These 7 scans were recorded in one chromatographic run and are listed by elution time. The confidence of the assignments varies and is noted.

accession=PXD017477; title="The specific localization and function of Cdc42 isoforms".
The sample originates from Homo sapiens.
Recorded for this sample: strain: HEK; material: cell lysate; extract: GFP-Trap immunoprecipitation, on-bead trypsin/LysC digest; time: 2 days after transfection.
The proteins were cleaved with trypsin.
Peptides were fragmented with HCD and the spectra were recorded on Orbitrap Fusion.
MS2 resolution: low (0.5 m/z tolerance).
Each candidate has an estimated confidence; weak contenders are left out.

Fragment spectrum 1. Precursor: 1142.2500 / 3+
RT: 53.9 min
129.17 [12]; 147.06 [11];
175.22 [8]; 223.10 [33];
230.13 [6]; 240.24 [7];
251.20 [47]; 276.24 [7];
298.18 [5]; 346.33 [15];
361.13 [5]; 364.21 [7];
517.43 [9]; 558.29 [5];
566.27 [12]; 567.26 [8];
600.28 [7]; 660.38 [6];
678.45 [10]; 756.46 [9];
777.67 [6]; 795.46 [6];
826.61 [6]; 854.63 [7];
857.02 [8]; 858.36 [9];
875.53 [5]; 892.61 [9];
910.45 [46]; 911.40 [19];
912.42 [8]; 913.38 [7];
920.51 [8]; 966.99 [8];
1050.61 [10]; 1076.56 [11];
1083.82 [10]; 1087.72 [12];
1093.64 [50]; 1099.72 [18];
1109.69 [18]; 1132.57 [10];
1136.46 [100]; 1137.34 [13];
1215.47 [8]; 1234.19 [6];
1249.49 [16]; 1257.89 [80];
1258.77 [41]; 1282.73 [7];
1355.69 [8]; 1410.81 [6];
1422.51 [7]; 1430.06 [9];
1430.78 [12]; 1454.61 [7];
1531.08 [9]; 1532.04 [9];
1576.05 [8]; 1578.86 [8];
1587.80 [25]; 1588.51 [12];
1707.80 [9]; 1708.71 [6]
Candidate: HLLSDQTDPFN[+0.9840]RSPLTMDQIRPNTELKEK [weak, 45%]; or HLLSDQTDPFNRSPLTMDQIRPNTELKEK as its M+1 isotope [very weak, 30%]
Ions assigned (top candidate): 129.17 [y1-H2O]; 147.06 [y1]; 223.10 [a2]; 251.20 [b2]; 276.24 [y2]; 346.33 [b3-H2O]; 364.21 [b3]; 517.43 [y4]; 566.27 [b5]; 678.45 [y11²⁺]; 795.46 [b7]; 910.45 [b8]; 911.40 [b8 iso1]; 1050.61 [b27³⁺]; 1093.64 [b28³⁺]; 1099.72 [b19²⁺]; 1234.19 [b21²⁺]; 1257.89 [y21²⁺]; 1282.73 [b22²⁺]; 1355.69 [y11]; 1430.06 [y24²⁺]; 1454.61 [b25²⁺]; 1531.08 [y26²⁺]; 1578.86 [y27-H2O²⁺]; 1587.80 [y27²⁺]

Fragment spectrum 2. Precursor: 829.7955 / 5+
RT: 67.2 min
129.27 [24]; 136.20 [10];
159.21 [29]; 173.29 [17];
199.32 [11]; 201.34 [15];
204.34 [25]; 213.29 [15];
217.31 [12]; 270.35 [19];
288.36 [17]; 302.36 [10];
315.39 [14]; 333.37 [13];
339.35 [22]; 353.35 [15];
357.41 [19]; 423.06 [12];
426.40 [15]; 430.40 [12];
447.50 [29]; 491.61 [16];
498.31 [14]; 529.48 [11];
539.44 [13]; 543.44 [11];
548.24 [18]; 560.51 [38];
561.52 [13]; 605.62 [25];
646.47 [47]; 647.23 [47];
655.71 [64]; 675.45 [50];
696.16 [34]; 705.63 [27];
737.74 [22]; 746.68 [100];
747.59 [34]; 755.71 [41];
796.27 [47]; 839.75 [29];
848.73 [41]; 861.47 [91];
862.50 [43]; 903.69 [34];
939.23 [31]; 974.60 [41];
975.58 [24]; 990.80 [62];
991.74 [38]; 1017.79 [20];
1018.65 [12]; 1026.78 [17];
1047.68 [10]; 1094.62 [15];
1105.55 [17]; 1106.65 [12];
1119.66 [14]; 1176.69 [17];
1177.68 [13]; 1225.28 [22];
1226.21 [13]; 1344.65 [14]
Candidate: TNHIGHTGYLN[+0.9840]TVTVSPDGSLCASGGKDGQAMLWDLNEGK [very weak, 30%]; or TNHIGHTGYLNTVTVSPDGSLCASGGKDGQAMLWDLNEGK as its M+1 isotope [very weak, 20%]; or TN[+0.9840]HIGHTGYLNTVTVSPDGSLCASGGKDGQAMLWDLNEGK [very weak, 20%]; or TNHIGHTGYLNTVTVSPDGSLCASGGKDGQ[+0.9840]AMLWDLNEGK [very weak, 10%]
Ions assigned (top candidate): 129.27 [y1-H2O]; 136.20 [immonium Y]; 159.21 [immonium W]; 204.34 [y2]; 315.39 [y3-H2O]; 333.37 [y3]; 353.35 [b3]; 430.40 [y4-NH3]; 447.50 [y4]; 491.61 [b9²⁺]; 543.44 [y5-NH3]; 548.24 [b10²⁺]; 560.51 [y5]; 561.52 [y5 iso1]; 605.62 [b11²⁺]; 675.45 [y6]; 705.63 [b13²⁺]; 746.68 [y22³⁺]; 861.47 [y7]; 862.50 [y7 iso1]; 903.69 [y17²⁺]; 939.23 [y18²⁺]; 974.60 [y8]; 975.58 [y8 iso1]; 990.80 [b30³⁺ or y19²⁺]; 1094.62 [b10]; 1105.55 [y9]; 1106.65 [y9 iso1]; 1176.69 [y10 or y23²⁺]; 1225.28 [y24²⁺]

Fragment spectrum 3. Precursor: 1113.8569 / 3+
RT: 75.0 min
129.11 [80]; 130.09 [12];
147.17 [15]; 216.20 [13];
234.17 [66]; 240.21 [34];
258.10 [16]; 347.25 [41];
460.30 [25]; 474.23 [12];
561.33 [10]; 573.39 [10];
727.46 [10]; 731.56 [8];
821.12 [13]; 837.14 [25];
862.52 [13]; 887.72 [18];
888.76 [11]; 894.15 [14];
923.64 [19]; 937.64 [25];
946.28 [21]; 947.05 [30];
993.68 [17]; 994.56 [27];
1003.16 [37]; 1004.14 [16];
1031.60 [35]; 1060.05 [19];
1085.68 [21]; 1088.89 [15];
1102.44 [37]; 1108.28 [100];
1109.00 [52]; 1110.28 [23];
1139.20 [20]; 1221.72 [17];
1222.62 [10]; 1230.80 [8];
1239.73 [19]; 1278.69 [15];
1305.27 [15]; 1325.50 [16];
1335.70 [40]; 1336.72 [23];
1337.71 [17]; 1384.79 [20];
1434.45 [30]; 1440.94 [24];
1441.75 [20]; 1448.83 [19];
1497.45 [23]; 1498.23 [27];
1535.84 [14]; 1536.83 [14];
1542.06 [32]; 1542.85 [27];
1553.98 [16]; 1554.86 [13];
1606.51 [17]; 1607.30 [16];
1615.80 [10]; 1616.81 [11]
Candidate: KESESCDCLQGFQLTHSLGGGT[-18.0106]GSGM[+15.9949]GTLLISK [very weak, 15%]; or KESESCDCLQGFQLTHSLGGGTGS[-18.0106]GM[+15.9949]GTLLISK [very weak, 10%]
Ions assigned (top candidate): 129.11 [y1-H2O]; 147.17 [y1]; 216.20 [y2-H2O]; 234.17 [y2]; 240.21 [b2-H2O]; 258.10 [b2]; 347.25 [y3]; 460.30 [y4]; 474.23 [b4]; 561.33 [b5]; 573.39 [y5]; 731.56 [y7]; 1108.28 [precursor-H2O³⁺]; 1109.00 [y23²⁺]; 1305.27 [b26²⁺]; 1440.94 [b29²⁺]; 1497.45 [b30²⁺]; 1498.23 [y30²⁺]; 1542.06 [y31²⁺]; 1553.98 [b31²⁺]; 1606.51 [y32²⁺]

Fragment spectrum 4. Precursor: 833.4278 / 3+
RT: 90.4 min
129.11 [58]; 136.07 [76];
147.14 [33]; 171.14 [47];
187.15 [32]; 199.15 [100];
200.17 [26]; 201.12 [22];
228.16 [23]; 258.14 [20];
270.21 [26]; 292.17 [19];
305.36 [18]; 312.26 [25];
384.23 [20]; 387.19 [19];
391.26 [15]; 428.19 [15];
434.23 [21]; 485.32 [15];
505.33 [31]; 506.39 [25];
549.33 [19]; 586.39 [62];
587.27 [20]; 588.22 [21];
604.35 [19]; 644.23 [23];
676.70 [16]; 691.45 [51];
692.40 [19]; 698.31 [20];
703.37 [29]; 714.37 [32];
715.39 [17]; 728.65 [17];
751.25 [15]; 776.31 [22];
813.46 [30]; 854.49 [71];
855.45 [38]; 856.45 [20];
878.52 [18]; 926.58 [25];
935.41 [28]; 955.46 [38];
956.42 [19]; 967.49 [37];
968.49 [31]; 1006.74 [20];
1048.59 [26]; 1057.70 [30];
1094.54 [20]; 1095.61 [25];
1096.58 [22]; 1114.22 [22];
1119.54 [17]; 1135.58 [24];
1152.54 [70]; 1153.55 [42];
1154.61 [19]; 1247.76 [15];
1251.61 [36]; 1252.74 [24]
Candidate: VVLPCSVQEYQVGQLYSVAEASK as its M+1 isotope [strong, 90%]
Protein match: Phosphatidylinositol transfer protein beta isoform (PITPNB, P48739) | Residues: 9-31
Ions assigned: 129.11 [y1-H2O]; 136.07 [immonium Y]; 147.14 [y1]; 171.14 [a2]; 199.15 [b2]; 305.36 [y3]; 312.26 [b3]; 391.26 [b4-H2O]; 434.23 [y4]; 505.33 [y5]; 604.35 [y6]; 691.45 [y7]; 692.40 [y7 iso1]; 698.31 [b7]; 813.46 [b15-H2O²⁺]; 854.49 [y8]; 855.45 [y8 iso1]; 955.46 [b9]; 956.42 [b9 iso1]; 967.49 [y9]; 1095.61 [y10]; 1135.58 [y11-NH3]; 1152.54 [y11]; 1153.55 [y11 iso1]; 1251.61 [y12]; 1252.74 [y12 iso1]

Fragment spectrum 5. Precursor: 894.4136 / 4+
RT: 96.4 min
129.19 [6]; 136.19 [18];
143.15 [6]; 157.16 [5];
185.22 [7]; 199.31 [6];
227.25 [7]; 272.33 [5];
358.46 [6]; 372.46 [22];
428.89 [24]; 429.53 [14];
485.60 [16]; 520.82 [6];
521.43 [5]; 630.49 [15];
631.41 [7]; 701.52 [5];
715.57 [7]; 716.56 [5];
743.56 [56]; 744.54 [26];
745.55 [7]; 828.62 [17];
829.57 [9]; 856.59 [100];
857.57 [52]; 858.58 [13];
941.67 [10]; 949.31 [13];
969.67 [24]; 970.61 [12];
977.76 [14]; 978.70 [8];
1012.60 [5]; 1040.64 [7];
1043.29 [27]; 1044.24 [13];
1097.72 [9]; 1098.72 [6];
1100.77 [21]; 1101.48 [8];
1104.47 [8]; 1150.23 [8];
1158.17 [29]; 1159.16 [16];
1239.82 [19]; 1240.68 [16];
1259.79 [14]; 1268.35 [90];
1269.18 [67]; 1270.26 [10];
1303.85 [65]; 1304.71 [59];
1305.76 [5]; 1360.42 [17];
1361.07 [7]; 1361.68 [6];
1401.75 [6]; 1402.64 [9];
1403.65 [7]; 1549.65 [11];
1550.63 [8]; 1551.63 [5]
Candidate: RPYGVGLLIAGYDD[-18.0106]M[+15.9949]GPHIFQTCPSANYFDCR [very weak, 15%]; or RPYGVGLLIAGYD[-18.0106]DM[+15.9949]GPHIFQTCPSANYFDCR [very weak, 10%]; or RPYGVGLLIAGYDDM[+15.9949]GPHIFQTCPSANYFD[-18.0106]CR [very weak, 5%]
Ions assigned (top candidate): 129.19 [a1]; 136.19 [immonium Y]; 157.16 [y1-H2O]; 372.46 [b7²⁺]; 428.89 [b8²⁺]; 485.60 [b9²⁺]; 520.82 [b10²⁺]; 630.49 [b6]; 631.41 [b6 iso1]; 715.57 [a7]; 743.56 [b7]; 744.54 [b7 iso1]; 828.62 [a8]; 856.59 [b8]; 857.57 [b8 iso1]; 969.67 [b9]; 970.61 [b9 iso1]; 1040.64 [b10]; 1043.29 [y18-H2O²⁺]; 1097.72 [b11]; 1098.72 [b11 iso1]; 1100.77 [y19²⁺]; 1150.23 [b21²⁺]; 1158.17 [y20²⁺]; 1239.82 [y21²⁺]; 1268.35 [y22²⁺]; 1303.85 [y23²⁺]; 1360.42 [y24²⁺]

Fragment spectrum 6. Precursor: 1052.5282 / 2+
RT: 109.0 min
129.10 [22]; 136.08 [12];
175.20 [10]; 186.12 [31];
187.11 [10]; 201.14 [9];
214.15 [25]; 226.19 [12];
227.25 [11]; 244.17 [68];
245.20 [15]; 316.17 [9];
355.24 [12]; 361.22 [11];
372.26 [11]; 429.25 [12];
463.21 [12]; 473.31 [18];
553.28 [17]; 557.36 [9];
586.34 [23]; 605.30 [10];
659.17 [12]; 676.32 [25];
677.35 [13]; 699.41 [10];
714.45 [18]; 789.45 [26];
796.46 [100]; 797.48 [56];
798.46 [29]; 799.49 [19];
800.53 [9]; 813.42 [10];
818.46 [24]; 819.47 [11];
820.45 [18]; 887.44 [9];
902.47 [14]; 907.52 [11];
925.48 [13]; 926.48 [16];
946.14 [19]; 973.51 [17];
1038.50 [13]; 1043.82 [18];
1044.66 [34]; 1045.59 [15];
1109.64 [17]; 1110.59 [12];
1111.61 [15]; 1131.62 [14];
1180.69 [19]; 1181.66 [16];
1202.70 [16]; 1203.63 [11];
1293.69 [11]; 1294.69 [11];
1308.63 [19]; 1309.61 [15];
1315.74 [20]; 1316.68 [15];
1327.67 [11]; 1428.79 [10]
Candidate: NVFDEAILAALEPPETQPK with a sodium ion in place of a proton (+21.982 Da) (unlocalised) [strong, 90%]
Protein match: Isoform 1 of Cell division control protein 42 homolog (CDC42, P60953-1) | Residues: 167-185
Ions assigned: 129.10 [y1-H2O]; 186.12 [a2]; 214.15 [b2]; 226.19 [y2-H2O]; 244.17 [y2]; 355.24 [y3-NH3]; 361.22 [b3]; 372.26 [y3]; 473.31 [y4]; 605.30 [b5]; 676.32 [b6]; 677.35 [b6 iso1]; 699.41 [y6]; 789.45 [b7]; 796.46 [y7]; 797.48 [y7 iso1]; 902.47 [b8]; 946.14 [y17²⁺]; 973.51 [b9]; 1043.82 [precursor-H2O²⁺]; 1044.66 [b10]; 1045.59 [b10 iso1]; 1131.62 [y10]; 1202.70 [y11]; 1203.63 [y11 iso1]; 1308.63 [b12]; 1309.61 [b12 iso1]; 1315.74 [y12]; 1316.68 [y12 iso1]; 1428.79 [y13]

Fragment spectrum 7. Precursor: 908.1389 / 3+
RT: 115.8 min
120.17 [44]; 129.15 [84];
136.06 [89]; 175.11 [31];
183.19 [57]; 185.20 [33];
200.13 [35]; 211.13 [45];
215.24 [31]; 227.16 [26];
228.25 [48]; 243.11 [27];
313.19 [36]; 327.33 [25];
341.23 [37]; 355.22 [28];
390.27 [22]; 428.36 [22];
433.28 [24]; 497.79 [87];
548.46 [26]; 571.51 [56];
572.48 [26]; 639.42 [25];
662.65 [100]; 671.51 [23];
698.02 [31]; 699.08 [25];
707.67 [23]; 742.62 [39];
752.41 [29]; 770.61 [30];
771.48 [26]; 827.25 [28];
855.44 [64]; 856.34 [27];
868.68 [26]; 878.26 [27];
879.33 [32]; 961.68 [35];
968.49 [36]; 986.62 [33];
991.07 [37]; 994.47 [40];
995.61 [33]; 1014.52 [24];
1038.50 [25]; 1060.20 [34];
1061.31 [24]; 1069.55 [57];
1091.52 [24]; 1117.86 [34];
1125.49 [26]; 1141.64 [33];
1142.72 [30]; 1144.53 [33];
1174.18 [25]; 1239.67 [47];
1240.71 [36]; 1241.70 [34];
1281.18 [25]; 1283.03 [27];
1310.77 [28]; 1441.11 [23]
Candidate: RGNAGDCLANPAVPWGQGVEIERALK as its M+1 isotope [weak, 40%]; or DDMPLVRLEVADEWVRPEQAVVR [very weak, 10%]
Ions assigned (top candidate): 129.15 [a1 or y1-H2O]; 200.13 [b4²⁺]; 243.11 [y2-NH3]; 313.19 [y3-H2O]; 428.36 [a5]; 827.25 [y15²⁺]; 968.49 [y18²⁺]; 1014.52 [y9]; 1069.55 [b11]; 1117.86 [b22²⁺]; 1239.67 [b13]; 1240.71 [b13 iso1]; 1283.03 [y25²⁺]